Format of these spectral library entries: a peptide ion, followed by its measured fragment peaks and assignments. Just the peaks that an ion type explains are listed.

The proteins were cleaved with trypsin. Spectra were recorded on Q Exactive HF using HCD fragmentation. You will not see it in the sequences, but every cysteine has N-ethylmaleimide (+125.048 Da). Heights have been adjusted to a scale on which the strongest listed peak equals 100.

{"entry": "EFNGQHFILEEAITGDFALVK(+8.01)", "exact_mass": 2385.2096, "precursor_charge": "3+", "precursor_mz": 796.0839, "masses": [185.128, 187.144, 201.087, 215.139, 231.097, 241.082, 243.134, 249.123, 254.195, 259.092, 259.107, 274.103, 277.118, 312.119, 320.124, 330.129, 332.197, 334.140, 367.279, 372.176, 373.150, 391.161, 438.316, 443.213, 585.385, 608.294, 672.814, 695.289, 700.413, 708.332, 713.300, 757.433, 832.373, 842.358, 858.481, 860.368, 955.442, 971.565, 973.453, 1042.603, 1068.524, 1086.537, 1171.647, 1197.568, 1215.579, 1300.691, 1326.611, 1344.622, 1397.648, 1415.658], "heights": [4, 5, 6, 12, 3, 7, 17, 13, 10, 14, 4, 5, 4, 5, 4, 9, 5, 4, 10, 13, 4, 10, 8, 4, 15, 8, 9, 6, 8, 4, 7, 58, 4, 12, 100, 16, 24, 32, 29, 16, 17, 21, 8, 9, 15, 4, 5, 12, 6, 21], "annotation": ["internal AI", "internal IT-CO", "internal EA", "internal IT", "internal EE-CO", "internal EE-H2O", "internal LE", "a2", "y2", "internal EE", "b2-H2O", "internal TGD", "b2", "internal EEA-H2O", "internal GDF", "internal EEA", "internal FAL", "internal DFA", "y3", "internal LEE", "b3-H2O", "b3", "y4", "internal LEEA", "y5", "b10++", "b11++", "b6-H2O", "y6", "b12++", "b6", "y7", "a7", "b7-H2O", "y8", "b7", "b8-H2O", "y9", "b8", "y10", "b9-H2O", "b9", "y11", "b10-H2O", "b10", "y12", "b11-H2O", "b11", "b12-H2O", "b12"]}
Conf.: 90%

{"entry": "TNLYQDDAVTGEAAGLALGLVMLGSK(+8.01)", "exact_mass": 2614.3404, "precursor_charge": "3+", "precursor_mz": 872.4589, "masses": [185.128, 187.071, 200.103, 201.123, 216.098, 242.150, 242.159, 258.108, 270.181, 288.119, 299.181, 313.187, 329.182, 359.155, 401.222, 412.265, 492.245, 543.305, 620.304, 642.374, 735.330, 755.457, 812.479, 850.359, 903.383, 904.372, 921.394, 925.563, 996.601, 1002.450, 1003.438, 1020.463, 1103.493, 1109.684, 1121.511, 1166.706, 1237.745, 1307.575, 1308.774, 1488.652, 1489.654, 1506.669], "heights": [5, 13, 6, 5, 37, 9, 6, 10, 7, 21, 22, 4, 27, 8, 5, 22, 10, 29, 8, 22, 5, 21, 100, 6, 5, 8, 16, 53, 49, 6, 14, 30, 4, 9, 9, 35, 13, 7, 4, 4, 5, 11], "annotation": ["internal LA", "internal DA", "internal AAG", "internal VT", "b2", "internal AGL", "y2", "internal GEA", "internal GLV", "internal TGE", "y3", "internal AAGL", "b3", "internal TGEA", "internal GLVM", "y4", "b4", "y5", "b5", "y6", "b6", "y7", "y8", "b7", "b8-H2O", "b8-NH3", "b8", "y9", "y10", "b9-H2O", "b9-NH3", "b9", "b10-H2O", "y11", "b10", "y12", "y13", "b12", "y14", "b15-H2O", "b15-NH3", "b15"]}
Conf.: 99%